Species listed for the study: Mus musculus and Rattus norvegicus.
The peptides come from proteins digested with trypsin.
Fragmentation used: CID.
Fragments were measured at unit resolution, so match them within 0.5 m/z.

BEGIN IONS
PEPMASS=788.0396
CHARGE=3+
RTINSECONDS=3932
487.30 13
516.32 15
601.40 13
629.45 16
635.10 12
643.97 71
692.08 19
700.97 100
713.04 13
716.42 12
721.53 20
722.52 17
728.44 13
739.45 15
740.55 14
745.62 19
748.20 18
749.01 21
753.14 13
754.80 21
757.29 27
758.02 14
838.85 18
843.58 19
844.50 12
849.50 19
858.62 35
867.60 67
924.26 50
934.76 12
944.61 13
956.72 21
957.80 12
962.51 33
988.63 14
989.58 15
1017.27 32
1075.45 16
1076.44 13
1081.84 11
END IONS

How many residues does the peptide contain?
Number of residues: 20.

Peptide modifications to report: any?
No modifications to list.

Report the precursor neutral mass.
2361.097 Da, found by subtracting 1.00728 from the m/z and multiplying the difference by 3.

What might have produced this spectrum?
SLEWIGYINPNSGYTNYNEK [99%]

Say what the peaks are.
516.32 (b4), 601.40 (a5), 629.45 (b5), 643.97 (y11++), 700.97 (y12++), 716.42 (b13++), 838.85 (y14++), 849.50 (b7), 858.62 (y15-H2O++), 867.60 (y15++), 924.26 (y16++), 962.51 (b8), 988.63 (y8), 1017.27 (y17++), 1075.45 (y9), 1076.44 (y9 iso1), 1081.84 (y18++)

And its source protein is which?
Ig-like domain-containing protein (A0ABK0LGP7, Rattus norvegicus), residues 44 to 63.

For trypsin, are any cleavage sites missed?
None present.

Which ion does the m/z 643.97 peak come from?
m/z 643.97 is labelled y11++, which refers to the last 11 residues (PNSGYTNYNEK), charge 2+.